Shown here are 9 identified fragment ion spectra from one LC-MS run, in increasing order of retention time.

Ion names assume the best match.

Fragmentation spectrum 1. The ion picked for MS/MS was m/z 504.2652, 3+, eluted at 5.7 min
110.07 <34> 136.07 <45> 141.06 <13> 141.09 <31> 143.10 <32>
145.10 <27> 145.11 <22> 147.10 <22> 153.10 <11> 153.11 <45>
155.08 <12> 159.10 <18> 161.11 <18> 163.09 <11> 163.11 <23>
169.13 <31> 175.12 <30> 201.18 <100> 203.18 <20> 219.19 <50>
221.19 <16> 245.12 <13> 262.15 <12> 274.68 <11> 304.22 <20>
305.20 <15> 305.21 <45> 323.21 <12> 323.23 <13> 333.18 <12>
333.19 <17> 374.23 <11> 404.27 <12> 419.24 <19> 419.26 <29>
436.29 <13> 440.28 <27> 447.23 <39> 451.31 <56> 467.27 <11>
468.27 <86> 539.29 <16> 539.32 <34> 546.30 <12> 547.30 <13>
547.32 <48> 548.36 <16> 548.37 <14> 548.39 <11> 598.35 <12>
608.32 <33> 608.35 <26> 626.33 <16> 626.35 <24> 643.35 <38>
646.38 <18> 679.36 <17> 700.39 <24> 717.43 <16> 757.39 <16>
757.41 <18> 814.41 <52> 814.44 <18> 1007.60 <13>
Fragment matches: 136.07 [imm. Y], 175.12 [y1], 245.12 [y2-NH3], 262.15 [y2], 333.19 [y3], 440.28 [a1], 447.23 [y4], 468.27 [b1], 539.32 [b2], 546.30 [y5], 598.35 [a3], 626.33 [y6-NH3], 626.35 [b3], 643.35 [y6], 679.36 [b4-H2O], 757.39 [y8], 814.41 [y9]
Top candidate: [iTRAQ8plex]-YASAGGGPVNASR
Posterior probability: 0.99

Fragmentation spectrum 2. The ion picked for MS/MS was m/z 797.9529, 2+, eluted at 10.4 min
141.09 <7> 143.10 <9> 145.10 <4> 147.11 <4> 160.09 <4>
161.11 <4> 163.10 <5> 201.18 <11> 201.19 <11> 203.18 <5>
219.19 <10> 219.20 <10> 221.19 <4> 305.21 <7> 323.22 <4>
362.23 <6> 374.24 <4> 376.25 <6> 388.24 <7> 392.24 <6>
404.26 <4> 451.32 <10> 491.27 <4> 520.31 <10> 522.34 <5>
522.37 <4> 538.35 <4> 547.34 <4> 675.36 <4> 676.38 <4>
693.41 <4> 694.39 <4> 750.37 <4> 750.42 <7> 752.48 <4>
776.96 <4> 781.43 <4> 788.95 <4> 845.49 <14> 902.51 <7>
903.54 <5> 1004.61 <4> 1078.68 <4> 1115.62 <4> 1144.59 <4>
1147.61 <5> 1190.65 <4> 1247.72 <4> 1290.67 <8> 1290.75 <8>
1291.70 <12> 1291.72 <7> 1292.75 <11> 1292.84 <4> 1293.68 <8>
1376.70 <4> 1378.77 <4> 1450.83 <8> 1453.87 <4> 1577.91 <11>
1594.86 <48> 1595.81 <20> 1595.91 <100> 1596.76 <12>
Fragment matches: 305.21 [intact tag], 451.32 [y1], 750.42 [b4], 788.95 [p-H2O 2+], 845.49 [y5], 902.51 [y6], 1144.59 [b8]
Top candidate: [iTRAQ8plex]-TWTGPPEAK[iTRAQ8plex]
Posterior probability: 0.90

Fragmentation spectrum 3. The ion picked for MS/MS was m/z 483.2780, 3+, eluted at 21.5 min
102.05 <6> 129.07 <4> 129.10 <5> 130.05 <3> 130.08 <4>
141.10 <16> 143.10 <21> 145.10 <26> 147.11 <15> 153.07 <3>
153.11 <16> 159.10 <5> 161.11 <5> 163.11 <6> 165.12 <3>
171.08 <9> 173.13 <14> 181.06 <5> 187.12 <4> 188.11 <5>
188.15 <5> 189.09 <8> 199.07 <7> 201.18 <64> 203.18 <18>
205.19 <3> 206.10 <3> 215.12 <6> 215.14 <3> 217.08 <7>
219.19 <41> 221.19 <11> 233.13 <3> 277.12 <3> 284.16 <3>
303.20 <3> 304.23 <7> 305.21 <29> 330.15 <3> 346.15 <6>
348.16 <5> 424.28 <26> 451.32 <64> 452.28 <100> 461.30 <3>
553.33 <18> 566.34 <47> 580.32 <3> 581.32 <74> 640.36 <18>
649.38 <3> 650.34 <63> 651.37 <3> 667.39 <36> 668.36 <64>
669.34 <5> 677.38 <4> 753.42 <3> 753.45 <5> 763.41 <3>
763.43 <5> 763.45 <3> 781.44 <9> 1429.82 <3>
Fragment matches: 102.05 [imm. E], 189.09 [int. ES-CO], 199.07 [int. ES-H2O], 215.14 [int. LT], 217.08 [int. ES], 305.21 [intact tag], 424.28 [a1], 451.32 [y1], 452.28 [b1], 553.33 [a2], 566.34 [y2], 581.32 [b2], 640.36 [a3], 649.38 [y3-H2O], 650.34 [b3-H2O], 667.39 [y3], 668.36 [b3], 763.43 [b4-H2O], 763.45 [y4-NH3], 781.44 [b4]
Top candidate: [iTRAQ8plex]-FESLTDK[iTRAQ8plex]
Posterior probability: 0.99

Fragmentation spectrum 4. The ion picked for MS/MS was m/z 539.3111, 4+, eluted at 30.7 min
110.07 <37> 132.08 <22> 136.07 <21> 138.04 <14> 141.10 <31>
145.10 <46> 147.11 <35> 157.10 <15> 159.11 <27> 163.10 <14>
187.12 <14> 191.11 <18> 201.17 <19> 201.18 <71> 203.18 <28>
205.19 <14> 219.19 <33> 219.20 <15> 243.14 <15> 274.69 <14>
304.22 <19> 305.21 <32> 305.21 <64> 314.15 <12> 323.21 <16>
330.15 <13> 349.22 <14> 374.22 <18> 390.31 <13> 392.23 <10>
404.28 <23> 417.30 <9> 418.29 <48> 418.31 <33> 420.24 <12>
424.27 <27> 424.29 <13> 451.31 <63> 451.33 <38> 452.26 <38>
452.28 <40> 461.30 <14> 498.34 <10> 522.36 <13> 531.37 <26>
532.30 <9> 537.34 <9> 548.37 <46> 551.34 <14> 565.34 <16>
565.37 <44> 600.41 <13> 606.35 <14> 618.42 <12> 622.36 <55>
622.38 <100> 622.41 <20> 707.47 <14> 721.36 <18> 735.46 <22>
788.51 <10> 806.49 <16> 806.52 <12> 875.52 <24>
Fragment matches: 274.69 [y2 2+], 305.21 [intact tag], 390.31 [a1], 418.29 [b1], 451.31 [y1], 531.37 [b2], 548.37 [y2], 600.41 [b3-H2O], 618.42 [b3], 806.49 [b5]
Top candidate: [iTRAQ8plex]-LLSSTNQPSFINPK[iTRAQ8plex]
Posterior probability: 0.90

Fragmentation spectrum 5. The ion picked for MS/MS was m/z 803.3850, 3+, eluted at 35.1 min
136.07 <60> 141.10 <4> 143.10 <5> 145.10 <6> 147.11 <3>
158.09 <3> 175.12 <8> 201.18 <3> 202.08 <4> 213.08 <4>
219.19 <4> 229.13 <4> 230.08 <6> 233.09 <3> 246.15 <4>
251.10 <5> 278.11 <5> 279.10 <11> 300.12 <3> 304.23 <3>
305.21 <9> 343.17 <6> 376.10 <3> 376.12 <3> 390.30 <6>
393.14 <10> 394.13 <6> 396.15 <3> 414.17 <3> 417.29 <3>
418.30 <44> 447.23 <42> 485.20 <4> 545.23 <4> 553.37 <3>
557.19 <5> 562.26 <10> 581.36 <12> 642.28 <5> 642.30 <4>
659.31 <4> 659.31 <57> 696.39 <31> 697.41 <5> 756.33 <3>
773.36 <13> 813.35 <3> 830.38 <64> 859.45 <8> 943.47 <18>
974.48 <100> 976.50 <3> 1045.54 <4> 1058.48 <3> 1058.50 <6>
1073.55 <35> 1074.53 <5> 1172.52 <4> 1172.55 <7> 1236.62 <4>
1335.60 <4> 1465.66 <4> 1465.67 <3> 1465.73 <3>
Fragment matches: 136.07 [imm. Y], 158.09 [y1-NH3], 175.12 [y1], 202.08 [int. SN], 229.13 [y2-NH3], 246.15 [y2], 251.10 [int. YD-CO], 279.10 [int. YD], 300.12 [int. PDS], 343.17 [y3-NH3], 390.30 [a1], 393.14 [int. YND], 414.17 [int. NPDS], 418.30 [b1], 447.23 [y4], 485.20 [int. PDSNA], 545.23 [y5-NH3], 553.37 [a2], 557.19 [int. YDYD], 562.26 [y5], 581.36 [b2], 642.28 [y6-NH3], 659.31 [y6], 696.39 [b3], 756.33 [y7-NH3], 773.36 [y7], 813.35 [y8-NH3], 830.38 [y8], 859.45 [b4], 943.47 [y9], 974.48 [b5], 1058.48 [y10], 1073.55 [b6], 1172.52 [y11], 1236.62 [b7], 1335.60 [y12], 1465.67 [b9]
Top candidate: [iTRAQ8plex]-IYDYDVYNDLGNPDSNAR
Posterior probability: 0.99

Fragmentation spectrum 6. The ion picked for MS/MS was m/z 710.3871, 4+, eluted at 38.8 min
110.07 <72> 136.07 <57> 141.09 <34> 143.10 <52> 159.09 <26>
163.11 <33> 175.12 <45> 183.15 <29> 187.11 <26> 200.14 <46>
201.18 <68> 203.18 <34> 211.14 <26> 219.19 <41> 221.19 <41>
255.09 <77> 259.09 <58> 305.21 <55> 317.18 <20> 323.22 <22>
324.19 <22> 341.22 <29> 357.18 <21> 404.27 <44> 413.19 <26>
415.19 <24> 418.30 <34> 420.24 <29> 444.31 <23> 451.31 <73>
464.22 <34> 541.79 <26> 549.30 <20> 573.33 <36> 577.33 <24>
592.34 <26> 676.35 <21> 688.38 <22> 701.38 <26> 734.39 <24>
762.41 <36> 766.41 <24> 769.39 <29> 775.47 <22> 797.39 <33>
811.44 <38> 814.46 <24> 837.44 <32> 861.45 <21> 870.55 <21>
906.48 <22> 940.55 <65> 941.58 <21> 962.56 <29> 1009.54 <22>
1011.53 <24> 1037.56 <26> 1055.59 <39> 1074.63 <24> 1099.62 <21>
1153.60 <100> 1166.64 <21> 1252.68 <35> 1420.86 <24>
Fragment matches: 110.07 [imm. H], 175.12 [y1], 305.21 [intact tag], 541.79 [b7 2+], 573.33 [y5], 577.33 [y10-H2O 2+], 701.38 [y6], 797.39 [b4], 814.46 [y7], 1011.53 [b6], 1074.63 [y9], 1153.60 [b8], 1252.68 [b9]
Top candidate: [iTRAQ8plex]-M[Oxidation]HAHLTAAVVSNDPLFLQEVIGR
Posterior probability: 0.85

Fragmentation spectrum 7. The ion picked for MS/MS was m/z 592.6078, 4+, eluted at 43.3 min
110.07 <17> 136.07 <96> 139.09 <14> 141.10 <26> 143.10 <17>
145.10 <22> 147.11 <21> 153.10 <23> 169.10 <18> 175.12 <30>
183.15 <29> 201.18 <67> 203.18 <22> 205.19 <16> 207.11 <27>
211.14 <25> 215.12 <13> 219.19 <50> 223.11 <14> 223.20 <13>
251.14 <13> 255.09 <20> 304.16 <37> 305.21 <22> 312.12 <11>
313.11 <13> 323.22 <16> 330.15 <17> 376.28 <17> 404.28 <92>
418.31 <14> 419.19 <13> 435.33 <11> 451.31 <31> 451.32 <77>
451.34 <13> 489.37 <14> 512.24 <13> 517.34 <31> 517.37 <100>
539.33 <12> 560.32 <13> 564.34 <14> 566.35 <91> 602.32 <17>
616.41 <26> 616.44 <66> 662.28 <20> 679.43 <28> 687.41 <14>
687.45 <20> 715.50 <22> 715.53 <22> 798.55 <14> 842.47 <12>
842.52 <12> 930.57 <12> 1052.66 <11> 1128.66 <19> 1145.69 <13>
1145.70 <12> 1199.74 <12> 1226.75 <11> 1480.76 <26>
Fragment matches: 136.07 [imm. Y], 376.28 [a1], 404.28 [b1], 451.32 [y1], 489.37 [a2], 517.37 [b2], 566.35 [y2], 602.32 [int. PLYLD], 616.44 [b3], 679.43 [y3], 715.50 [b4], 798.55 [b5-H2O], 1128.66 [b8-NH3], 1145.69 [b8], 1226.75 [b9-H2O]
Top candidate: [iTRAQ8plex]-VLVVTNNTVAPLYLDK[iTRAQ8plex]
Posterior probability: 0.99

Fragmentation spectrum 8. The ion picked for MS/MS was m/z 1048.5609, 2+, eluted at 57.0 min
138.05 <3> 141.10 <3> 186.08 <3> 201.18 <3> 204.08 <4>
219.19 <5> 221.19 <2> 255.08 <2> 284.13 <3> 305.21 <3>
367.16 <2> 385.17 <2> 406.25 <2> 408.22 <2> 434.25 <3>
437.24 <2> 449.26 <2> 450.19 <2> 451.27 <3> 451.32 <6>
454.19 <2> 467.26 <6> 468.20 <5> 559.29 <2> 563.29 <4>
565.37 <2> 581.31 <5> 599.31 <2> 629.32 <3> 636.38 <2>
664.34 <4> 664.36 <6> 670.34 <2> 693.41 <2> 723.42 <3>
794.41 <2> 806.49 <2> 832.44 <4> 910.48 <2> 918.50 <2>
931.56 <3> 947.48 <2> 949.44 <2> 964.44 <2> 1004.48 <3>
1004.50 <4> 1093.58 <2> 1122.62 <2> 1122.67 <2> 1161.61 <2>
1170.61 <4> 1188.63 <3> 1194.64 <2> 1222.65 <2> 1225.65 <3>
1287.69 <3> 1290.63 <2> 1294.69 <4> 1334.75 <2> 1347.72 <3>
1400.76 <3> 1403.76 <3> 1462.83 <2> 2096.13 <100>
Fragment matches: 305.21 [intact tag], 406.25 [a1], 434.25 [b1], 451.27 [y3], 563.29 [b2], 806.49 [y6], 918.50 [y7-NH3], 949.44 [b6], 1161.61 [b8], 1290.63 [b9]
Top candidate: [iTRAQ8plex]-EEADAEVLEILELYR
Posterior probability: 0.90

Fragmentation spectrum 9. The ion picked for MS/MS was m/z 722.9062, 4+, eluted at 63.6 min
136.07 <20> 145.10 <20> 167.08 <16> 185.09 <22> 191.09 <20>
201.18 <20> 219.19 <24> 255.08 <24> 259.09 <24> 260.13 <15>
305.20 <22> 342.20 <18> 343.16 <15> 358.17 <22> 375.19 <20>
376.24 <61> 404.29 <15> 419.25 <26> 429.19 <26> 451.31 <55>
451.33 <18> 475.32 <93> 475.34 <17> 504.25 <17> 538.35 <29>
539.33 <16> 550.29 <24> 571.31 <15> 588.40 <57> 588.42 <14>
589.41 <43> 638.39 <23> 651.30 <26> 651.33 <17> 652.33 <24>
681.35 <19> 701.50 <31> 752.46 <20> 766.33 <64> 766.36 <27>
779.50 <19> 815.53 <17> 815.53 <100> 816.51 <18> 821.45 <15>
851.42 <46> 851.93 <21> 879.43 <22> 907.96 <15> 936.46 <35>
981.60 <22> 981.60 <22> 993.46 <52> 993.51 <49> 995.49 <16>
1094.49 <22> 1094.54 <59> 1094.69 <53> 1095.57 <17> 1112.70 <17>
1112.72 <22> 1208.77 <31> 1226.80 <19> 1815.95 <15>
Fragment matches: 343.16 [int. GGLD], 358.17 [y3-NH3], 475.32 [b2], 504.25 [y4], 588.40 [b3], 651.30 [y5], 701.50 [b4], 766.33 [y6], 815.53 [b5], 879.43 [y7], 936.46 [y8], 981.60 [b7-H2O], 993.46 [y9], 1094.49 [y10], 1094.54 [y20 2+], 1094.69 [b8-H2O], 1112.70 [b8], 1208.77 [b9-NH3]
Top candidate: [iTRAQ8plex]-AVLLNPSILLLDEVTGGLDFEAER
Posterior probability: 0.99

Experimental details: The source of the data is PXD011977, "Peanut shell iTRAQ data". The sample is from Arachis hypogaea. Recorded for this sample: run type: fraction series; material: shell; extract: high-pH reversed-phase peptide fraction; itraq channels: mixed treatment conditions. The digestion used trypsin. The instrument was TripleTOF 5600.